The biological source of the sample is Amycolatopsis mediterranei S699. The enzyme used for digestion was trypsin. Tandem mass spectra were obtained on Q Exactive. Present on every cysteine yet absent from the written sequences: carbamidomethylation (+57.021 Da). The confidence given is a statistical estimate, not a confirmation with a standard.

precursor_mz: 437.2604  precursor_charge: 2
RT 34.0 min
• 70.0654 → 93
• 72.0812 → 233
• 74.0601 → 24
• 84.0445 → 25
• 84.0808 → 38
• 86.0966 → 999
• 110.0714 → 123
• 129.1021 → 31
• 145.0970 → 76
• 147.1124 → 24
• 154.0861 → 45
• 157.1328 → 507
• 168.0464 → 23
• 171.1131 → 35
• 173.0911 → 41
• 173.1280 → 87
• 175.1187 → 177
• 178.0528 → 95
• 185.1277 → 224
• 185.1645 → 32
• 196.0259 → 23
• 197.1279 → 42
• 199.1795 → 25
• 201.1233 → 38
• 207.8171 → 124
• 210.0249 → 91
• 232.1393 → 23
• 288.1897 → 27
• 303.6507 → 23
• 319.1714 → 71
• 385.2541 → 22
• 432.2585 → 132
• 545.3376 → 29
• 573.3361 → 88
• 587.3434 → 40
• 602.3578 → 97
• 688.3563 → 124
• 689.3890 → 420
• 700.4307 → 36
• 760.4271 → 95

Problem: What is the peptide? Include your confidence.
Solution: LASGLLSGR
Probability: 99%

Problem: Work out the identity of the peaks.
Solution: y1 +R at 175.1187, y2 +G at 232.1393, y3 +S at 319.1714, y4 +L at 432.2585, y5 +L at 545.3376, y6 +G at 602.3578, y7 +S at 689.3890, y8 +A at 760.4271, b2 +LA at 185.1277, a2 at 157.1328, int GL at 171.1131, int LS-28 at 173.1280, int LS at 201.1233, immonium L/I at 86.0966

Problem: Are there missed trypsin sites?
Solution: None.

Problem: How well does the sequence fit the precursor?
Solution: Since the calculated m/z is 437.2613, the error works out to -2.0 ppm.